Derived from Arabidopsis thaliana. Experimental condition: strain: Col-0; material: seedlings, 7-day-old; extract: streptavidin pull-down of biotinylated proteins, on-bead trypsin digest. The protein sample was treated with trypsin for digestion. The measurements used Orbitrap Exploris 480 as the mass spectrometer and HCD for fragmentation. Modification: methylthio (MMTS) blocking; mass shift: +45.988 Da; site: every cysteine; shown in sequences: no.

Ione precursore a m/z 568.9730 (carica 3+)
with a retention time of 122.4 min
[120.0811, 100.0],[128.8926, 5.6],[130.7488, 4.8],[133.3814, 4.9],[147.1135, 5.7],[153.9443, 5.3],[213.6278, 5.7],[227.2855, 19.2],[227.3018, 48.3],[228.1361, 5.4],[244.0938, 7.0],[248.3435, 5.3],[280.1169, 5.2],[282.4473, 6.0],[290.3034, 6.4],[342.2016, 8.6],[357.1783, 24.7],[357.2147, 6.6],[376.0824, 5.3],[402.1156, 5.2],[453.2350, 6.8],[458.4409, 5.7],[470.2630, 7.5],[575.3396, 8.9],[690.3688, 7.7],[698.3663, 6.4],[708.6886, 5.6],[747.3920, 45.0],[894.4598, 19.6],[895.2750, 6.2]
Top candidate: LNEILDLFGDSLEVK, very strong
Mods: none; Chemical formula: C77H125N17O26; Monoisotopic mass: 1703.8982 Da; Matched intensity: 63%; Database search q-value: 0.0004; Residues the ladder does not order: L1-N2, L5-L7, S11-V14
Fragment ions: 120.0811 is imm F | 747.3920 is y7 | 357.1783 is b3 | 894.4598 is y8 | 575.3396 is y5 | 342.2016 is internal ILD | 690.3688 is y6 | 470.2630 is b4 | 244.0938 is internal NE | 453.2350 is b4-17 | 357.2147 is y3-18 | 147.1135 is y1 | 228.1361 is b2